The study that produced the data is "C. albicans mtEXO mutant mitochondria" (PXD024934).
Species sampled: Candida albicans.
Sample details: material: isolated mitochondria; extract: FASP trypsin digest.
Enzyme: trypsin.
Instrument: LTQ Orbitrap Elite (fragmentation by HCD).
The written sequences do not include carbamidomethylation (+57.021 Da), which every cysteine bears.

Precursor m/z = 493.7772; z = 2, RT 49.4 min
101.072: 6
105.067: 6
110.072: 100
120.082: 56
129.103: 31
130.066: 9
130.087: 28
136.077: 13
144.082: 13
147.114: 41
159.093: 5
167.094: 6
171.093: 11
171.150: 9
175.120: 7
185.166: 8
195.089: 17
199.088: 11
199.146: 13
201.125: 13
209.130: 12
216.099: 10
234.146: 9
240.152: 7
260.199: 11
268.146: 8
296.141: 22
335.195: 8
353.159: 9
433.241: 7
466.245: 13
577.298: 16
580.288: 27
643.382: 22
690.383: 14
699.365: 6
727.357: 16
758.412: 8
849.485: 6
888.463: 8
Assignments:
110.072 H immonium
120.082 F immonium
129.103 y1-H2O
130.087 y1-NH3
147.114 y1
167.094 a2
195.089 b2
216.099 internal-GSA
260.199 y2
353.159 b4
466.245 b5
580.288 b6
699.365 a7
727.357 b7
849.485 y8
Candidates, best first:
- HGSALNFIK (prob. 0.99)
Backbone bonds with an ion: 7 of 8 | Protein: Aconitate hydratase, mitochondrial (ACO1, P82611) | Organism: Candida albicans | Residues the ladder does not order: S3-A4